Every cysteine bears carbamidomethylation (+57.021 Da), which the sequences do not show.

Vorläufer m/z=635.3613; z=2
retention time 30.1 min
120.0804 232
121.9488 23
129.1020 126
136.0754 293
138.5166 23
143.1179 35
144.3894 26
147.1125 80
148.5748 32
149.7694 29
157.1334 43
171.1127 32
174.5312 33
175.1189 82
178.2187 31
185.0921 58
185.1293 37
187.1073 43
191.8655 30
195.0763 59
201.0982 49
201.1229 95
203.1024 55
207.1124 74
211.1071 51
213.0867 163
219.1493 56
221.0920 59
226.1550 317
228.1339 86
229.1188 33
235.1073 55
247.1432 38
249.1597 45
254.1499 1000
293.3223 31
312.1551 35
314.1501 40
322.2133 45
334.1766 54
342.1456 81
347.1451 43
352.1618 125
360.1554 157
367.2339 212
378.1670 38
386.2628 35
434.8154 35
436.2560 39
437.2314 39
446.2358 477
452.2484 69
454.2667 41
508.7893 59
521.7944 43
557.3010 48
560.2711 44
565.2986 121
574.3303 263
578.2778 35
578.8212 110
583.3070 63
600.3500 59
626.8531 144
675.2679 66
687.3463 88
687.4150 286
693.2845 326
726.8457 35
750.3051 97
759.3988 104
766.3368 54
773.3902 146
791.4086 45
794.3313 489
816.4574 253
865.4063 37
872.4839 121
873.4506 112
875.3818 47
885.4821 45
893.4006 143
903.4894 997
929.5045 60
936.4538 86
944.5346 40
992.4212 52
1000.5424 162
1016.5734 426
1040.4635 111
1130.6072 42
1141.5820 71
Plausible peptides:
#1 (+26)-LNISEIKPSSR (prob. 0.75)
#2 something unlisted (prob. 0.25)
Measured neutral mass: 1268.708 Da
Assigned peaks: 175.1189 -> y1, 185.0921 -> PS internal, 201.1229 -> IS internal, 226.1550 -> a2, 228.1339 -> NI internal, 254.1499 -> b2, 367.2339 -> b3, 436.2560 -> b4-H2O, 446.2358 -> y4, 452.2484 -> y8++, 454.2667 -> b4, 508.7893 -> y9++, 557.3010 -> y5-NH3, 565.2986 -> b5-H2O, 574.3303 -> y5, 583.3070 -> b5, 626.8531 -> precursor-NH3++, 687.4150 -> y6, 816.4574 -> y7, 885.4821 -> y8-H2O, 903.4894 -> y8, 1016.5734 -> y9, 1130.6072 -> y10

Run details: Sampled organism(s): Flavobacterium johnsoniae UW101. Recorded for this sample: strain: UW101; extract: SDS-PAGE gel bands, trypsin digest. The peptides come from proteins digested with trypsin. Acquisition was done on Orbitrap Fusion Lumos.